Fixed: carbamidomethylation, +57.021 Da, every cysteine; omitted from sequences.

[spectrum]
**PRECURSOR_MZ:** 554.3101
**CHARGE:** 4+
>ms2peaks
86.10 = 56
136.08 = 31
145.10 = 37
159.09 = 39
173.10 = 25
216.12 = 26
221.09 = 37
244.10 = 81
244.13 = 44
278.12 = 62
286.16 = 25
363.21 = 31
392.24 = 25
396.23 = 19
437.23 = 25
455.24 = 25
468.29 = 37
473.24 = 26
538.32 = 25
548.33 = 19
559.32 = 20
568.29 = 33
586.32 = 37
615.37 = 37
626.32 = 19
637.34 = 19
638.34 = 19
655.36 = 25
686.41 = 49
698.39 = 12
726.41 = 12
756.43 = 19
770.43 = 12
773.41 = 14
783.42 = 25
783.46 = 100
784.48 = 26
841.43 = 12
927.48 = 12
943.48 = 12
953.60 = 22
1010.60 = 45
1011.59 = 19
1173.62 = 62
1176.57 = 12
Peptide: TAATAGIIGWVYGGIPAFIHAK (fairly confident, 90%)
Modified residues: none; Elemental formula: C106H160N26O26; Calculated monoisotopic mass: 2213.1997 Da; Precursor mass error: +5.2 ppm; Intensity explained: 46%; Cleavages seen: 9 of 21; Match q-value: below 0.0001; Measured neutral mass: 2213.211 Da
Peak identities: 783.46 y7, 1173.62 y11, 86.10 L/I immonium, 686.41 y6, 244.13 b3, 159.09 W immonium, 145.10 a2, 221.09 int YG, 468.29 y4, 586.32 b7, 615.37 y5, 136.08 Y immonium, 473.24 b6, 637.34 int PAFIHA, 756.43 b9

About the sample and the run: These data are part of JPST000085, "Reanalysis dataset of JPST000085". The biological material was derived from Homo sapiens. Sample conditions: strain: 585A1 induced pluripotent stem cell line; material: cells. Proteolysis was carried out with trypsin. The instrument in this experiment was TripleTOF 5600.